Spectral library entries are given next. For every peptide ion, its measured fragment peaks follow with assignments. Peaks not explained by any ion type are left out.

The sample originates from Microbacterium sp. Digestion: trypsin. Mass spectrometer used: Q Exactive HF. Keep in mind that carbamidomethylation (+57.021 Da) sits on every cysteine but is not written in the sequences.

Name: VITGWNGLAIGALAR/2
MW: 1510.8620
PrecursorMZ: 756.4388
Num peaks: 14
159.078 14 int. TG
159.092 74 imm. W
175.119 50 y1
185.165 98 a2
213.160 57 b2
487.302 25 y5
600.380 15 y6
671.424 25 y7
784.511 14 y8
841.525 65 y9
955.566 100 y10
1141.648 20 y11
1198.659 21 y12
1299.720 76 y13
How sure: 0.98